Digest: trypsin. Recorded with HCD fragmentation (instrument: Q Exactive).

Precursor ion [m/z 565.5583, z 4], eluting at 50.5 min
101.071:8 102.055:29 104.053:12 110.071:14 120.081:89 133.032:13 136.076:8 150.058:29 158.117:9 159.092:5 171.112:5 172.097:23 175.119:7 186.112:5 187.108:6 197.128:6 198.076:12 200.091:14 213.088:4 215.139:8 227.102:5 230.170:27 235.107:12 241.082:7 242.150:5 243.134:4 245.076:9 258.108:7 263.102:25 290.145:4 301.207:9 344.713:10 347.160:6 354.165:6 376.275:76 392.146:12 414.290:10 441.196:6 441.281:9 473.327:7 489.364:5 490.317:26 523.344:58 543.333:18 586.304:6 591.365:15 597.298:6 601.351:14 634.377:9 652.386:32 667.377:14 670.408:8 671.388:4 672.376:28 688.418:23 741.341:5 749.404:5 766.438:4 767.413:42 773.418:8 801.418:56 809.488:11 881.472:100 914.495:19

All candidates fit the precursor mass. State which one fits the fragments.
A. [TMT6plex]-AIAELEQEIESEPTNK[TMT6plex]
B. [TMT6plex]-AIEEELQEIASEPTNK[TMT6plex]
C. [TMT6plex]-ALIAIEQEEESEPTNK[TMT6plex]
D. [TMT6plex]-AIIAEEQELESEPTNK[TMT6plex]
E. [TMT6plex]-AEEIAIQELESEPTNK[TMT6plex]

Candidate B: [TMT6plex]-AIEEELQEIASEPTNK[TMT6plex]. Matched b and y ions: 7 for A, 11 for B, 7 for C, 7 for D and 7 for E.

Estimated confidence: 0.99
Ions assigned: 376.275 [y1]; 490.317 [y2]; 591.365 [y3]; 688.418 [y4]; 344.713 [y4++]; 301.207 [b1]; 414.290 [b2]; 543.333 [b3]; 672.376 [b4]; 801.418 [b5]; 914.495 [b6]; 670.408 [y4-H2O]; 671.388 [y4-NH3]; 773.418 [a5]; 101.071 [immonium Q]; 102.055 [immonium E]; 230.170 [cleaved tag]